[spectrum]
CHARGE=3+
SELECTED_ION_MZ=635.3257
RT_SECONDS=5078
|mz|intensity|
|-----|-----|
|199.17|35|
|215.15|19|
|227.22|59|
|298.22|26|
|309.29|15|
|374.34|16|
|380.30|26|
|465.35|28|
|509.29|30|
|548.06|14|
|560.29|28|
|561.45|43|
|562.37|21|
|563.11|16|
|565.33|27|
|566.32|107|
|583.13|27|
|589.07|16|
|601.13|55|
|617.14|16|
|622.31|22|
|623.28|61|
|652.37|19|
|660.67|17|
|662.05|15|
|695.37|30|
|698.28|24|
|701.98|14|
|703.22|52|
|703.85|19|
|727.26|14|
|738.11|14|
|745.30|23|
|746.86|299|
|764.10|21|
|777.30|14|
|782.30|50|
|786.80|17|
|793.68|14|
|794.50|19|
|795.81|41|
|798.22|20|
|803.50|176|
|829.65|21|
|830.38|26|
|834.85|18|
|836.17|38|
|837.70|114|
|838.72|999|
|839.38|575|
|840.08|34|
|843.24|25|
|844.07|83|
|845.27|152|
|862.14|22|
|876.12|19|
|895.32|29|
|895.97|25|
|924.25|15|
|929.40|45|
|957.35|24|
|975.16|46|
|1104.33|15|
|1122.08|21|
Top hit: TLVSTVGSMVFSEGEAQR(+6) (prob. 0.99)
Modified residues: a heavy SILAC label on R18
Precursor error: +5.3 ppm
Bonds covered: 10 of 17
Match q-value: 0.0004
Stretches of unproven order: T1-L2, S4-V6, G7-S8, M9-V10, A16-R18
Fragment matches:
380.30  y3
465.35  y8++
509.29  y4
566.32  y5
601.13  b6
695.37  y6
698.28  b14++
745.30  b8
782.30  y7
795.81  y15++
845.27  y16++
929.40  y8

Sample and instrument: Origin (species): Mus musculus. Sample conditions: strain: TtT/GF; material: cultured cells; silac mix: vehicle (light) and SB431542 TGFβ receptor I inhibitor (heavy); fraction: fraction 4. Protease used: trypsin. The measurements were made on LTQ Orbitrap. Fragment masses are of low resolution, good to about 0.5 m/z.